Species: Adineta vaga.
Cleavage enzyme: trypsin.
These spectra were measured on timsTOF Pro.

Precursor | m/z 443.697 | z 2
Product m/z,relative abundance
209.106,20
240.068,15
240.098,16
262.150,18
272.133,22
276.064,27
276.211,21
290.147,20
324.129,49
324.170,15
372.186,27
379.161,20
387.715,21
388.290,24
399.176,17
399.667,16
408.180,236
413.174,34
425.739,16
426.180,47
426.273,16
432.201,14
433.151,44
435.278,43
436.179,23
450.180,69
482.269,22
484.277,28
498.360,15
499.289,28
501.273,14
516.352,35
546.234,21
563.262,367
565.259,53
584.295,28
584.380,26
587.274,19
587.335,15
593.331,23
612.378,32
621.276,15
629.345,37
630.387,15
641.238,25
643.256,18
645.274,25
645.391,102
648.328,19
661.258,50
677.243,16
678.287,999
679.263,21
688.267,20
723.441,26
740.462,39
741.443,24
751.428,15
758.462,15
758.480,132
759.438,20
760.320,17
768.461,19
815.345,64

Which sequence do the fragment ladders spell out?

Neutral precursor mass: 885.379 Da, from m/z 443.697 at charge 2+.

For the y series, read from the C-terminus and start from water plus a proton (19.018):
y2 290.147: +271.129 = a gap, perhaps D + R
y3 450.180: +160.033 = C(+57.02)
y4 563.262: +113.082 = L/I
y5 678.287: +115.025 = D
y6 815.345: +137.058 = H
Taking the last y ion from MH+ leaves 71.04 = A

Take a proton (1.007) as the start and read the b series from the N-terminus:
b2 209.106: +208.099 = a gap, perhaps A + H
b3 324.129: +115.023 = D

So far the sequence reads AHDLC(cam)[271.129 Da], with masses in place of the unread parts. Each L may be isoleucine.

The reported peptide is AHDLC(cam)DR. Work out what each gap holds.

271.129 Da is DR, whose residues add up to 271.128.
Peptide mass: 885.376 Da (calculated).

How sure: 0.99
Annotated peaks:
678.287 → y5
563.262 → y4
408.180 → y6++
450.180 → y3
815.345 → y6
661.258 → y5-NH3
324.129 → b3
433.151 → y3-NH3
276.064 → int(C(cam)D)
272.133 → y2-H2O
546.234 → y4-NH3
290.147 → y2
209.106 → b2
399.176 → y6-H2O++
399.667 → y6-NH3++